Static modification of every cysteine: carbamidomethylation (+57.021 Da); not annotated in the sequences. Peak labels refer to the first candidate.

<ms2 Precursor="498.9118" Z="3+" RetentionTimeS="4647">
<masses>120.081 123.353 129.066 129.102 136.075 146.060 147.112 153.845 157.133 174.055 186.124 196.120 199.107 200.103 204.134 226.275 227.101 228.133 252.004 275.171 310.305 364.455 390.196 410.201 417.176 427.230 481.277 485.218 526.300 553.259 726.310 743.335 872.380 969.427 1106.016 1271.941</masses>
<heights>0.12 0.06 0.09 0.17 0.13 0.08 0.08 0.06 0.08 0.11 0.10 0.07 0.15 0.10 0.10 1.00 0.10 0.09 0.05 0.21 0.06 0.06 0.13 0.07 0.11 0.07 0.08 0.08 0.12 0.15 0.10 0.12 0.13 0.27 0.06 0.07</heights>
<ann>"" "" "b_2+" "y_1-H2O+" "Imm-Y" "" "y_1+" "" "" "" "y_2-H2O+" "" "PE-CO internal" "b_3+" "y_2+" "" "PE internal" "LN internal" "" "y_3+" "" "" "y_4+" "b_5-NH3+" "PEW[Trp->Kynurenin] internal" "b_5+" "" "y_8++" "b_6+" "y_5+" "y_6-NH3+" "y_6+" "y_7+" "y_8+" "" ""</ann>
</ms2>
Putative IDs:
- AGALNVPEW[Trp->Kynurenin]YDAGK, probability 90%
Modified residues: oxidation to kynurenine on W9
Monoisotopic mass: 1493.7151 Da
Error: -1.0 ppm
Intensity explained: 58%
Bond coverage: 11 of 13
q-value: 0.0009
Organism: Chlamydomonas reinhardtii

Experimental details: Species in the dataset: Synechocystis sp. PCC 6803 and Chlamydomonas reinhardtii. Experimental condition: extract: co-immunoprecipitation eluate, in-gel trypsin digest. Digest: trypsin. Spectra were acquired by HCD fragmentation.